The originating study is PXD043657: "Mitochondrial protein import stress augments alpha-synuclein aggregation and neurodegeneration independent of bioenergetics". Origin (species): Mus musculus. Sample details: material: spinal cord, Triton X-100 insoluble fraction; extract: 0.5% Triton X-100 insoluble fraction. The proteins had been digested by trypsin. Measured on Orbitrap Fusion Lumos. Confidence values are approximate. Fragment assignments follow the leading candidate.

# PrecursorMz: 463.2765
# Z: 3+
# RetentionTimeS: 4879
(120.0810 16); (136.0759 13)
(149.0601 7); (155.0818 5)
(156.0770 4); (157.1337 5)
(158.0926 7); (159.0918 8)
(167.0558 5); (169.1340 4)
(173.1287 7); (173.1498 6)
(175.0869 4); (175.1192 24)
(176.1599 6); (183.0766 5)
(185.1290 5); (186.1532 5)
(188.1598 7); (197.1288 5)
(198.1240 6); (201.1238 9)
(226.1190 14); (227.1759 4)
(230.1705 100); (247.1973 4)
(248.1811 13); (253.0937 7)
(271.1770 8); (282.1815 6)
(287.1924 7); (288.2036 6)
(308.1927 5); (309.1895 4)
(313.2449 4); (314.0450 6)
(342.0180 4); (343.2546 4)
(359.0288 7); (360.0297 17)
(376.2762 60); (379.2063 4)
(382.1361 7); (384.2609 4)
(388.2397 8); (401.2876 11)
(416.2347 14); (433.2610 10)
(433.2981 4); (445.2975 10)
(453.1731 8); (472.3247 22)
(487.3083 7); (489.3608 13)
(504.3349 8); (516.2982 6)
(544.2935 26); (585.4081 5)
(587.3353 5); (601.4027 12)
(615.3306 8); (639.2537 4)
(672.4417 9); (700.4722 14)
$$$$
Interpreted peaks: 158.09 y1-NH3; 175.12 y1; 230.17 cleaved tag; 271.18 y2-NH3; 282.18 y8³⁺; 287.19 b1; 288.20 y2; 384.26 y3-NH3; 388.24 a2; 401.29 y3; 416.23 b2; 472.32 y4; 516.30 a3; 544.29 b3; 585.41 y5; 587.34 a4; 615.33 b4; 672.44 y6
Best hit: [+229.1629]-GEQATSLAILR
Certainty: firm, 99%
Other candidates: none in contention
Mods: a TMT 6/10/11-plex tag on the N-terminus
Chemical formula: C57[13C]4H107N16[15N]O19
Calculated mass: 1386.8034 Da
Precursor error: +3.1 ppm
Explained intensity: 42%
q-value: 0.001
Neutral mass: 1386.808 Da